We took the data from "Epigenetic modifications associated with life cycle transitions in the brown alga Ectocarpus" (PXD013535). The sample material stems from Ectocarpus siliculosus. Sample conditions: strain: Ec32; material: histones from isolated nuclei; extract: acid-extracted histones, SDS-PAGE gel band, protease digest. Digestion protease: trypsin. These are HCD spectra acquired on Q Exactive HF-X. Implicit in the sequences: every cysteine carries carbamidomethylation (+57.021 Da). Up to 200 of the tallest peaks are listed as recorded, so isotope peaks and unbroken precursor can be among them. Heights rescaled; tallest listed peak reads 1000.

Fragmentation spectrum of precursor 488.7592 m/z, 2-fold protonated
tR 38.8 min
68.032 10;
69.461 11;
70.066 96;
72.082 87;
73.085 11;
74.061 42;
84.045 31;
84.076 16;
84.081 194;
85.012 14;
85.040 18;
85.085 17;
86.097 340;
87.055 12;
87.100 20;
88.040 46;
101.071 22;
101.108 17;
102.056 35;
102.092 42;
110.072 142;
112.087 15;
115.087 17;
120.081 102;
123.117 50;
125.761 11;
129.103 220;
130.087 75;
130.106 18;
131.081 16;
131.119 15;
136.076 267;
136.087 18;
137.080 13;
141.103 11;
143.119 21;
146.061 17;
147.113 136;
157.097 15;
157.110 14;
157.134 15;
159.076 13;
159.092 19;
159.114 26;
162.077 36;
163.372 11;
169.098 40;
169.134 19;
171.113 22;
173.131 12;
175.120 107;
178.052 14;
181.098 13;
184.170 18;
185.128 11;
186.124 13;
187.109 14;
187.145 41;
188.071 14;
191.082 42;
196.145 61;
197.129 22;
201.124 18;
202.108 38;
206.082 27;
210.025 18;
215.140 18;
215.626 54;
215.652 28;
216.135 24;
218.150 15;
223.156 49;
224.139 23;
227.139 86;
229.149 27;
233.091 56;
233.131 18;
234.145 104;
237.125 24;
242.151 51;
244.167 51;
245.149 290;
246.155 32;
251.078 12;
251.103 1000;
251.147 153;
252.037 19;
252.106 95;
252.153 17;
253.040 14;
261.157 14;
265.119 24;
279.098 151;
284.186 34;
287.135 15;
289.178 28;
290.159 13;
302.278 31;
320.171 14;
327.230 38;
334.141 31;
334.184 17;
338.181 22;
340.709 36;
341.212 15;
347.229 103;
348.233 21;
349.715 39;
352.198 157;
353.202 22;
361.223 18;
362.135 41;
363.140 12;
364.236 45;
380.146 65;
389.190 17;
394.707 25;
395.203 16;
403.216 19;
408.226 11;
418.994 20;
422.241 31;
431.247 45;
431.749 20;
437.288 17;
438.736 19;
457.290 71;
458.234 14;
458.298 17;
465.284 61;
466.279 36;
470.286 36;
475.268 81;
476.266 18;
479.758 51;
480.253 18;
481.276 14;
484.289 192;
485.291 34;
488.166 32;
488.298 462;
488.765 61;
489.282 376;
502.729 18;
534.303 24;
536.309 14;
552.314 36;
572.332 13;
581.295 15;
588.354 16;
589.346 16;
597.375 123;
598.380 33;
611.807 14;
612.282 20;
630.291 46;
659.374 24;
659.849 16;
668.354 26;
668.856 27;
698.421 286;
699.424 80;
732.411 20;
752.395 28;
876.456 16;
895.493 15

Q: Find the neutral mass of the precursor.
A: The m/z less the proton mass (1.00728), all multiplied by 2, is 975.504 Da.

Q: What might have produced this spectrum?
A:
1) DYTIHLSK - secure, 99%

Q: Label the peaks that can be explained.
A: T immonium 74.061, K-NH3 immonium 84.081, K-NH3 immonium isotope 85.085, L/I immonium 86.097, L/I immonium isotope 87.100, a1 88.040, K immonium 101.108, H immonium 110.072, y1-H2O 129.103, y1-NH3 130.087, y1-H2O isotope 130.106, Y immonium 136.076, Y immonium isotope 137.080, y1 147.113, int. LS-CO 173.131, int. TI-CO 187.145, int. TI-H2O 197.129, int. LS 201.124, int. TI 215.140, y2-H2O 216.135, y2 234.145, int. YT-CO 237.125, a2 251.103, a2 isotope 252.106, int. YT 265.119, b2 279.098, int. HLS-H2O 320.171, int. HLS 338.181, y6-H2O++ 340.709, y6-H2O++ isotope 341.212, y3 347.229, y3 isotope 348.233, y6++ 349.715, int. TIH 352.198, int. TIH isotope 353.202, b3-H2O 362.135, b3-H2O isotope 363.140, int. IHL 364.236, b3 380.146, y7-H2O++ 422.241, y7++ 431.247, y7++ isotope 431.749, int. TIHL 465.284, y4-H2O 466.279, precursor-H2O++ 479.758, y4 484.289, y4 isotope 485.291, y5 597.375, y5 isotope 598.380, b5-H2O 612.282, b5 630.291, y6 698.421, y6 isotope 699.424

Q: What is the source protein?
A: 60S ribosomal protein L31 (Esi_0141_0063, D8LF70), residues 14 to 21.

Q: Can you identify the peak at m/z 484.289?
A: m/z 484.289 is labelled y4, which refers to the last 4 residues (HLSK), charge 1+.

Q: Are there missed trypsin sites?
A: No.

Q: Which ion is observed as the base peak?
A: For m/z 251.103, the assignment is a2: the first 2 residues (DY), charge 1+, minus CO.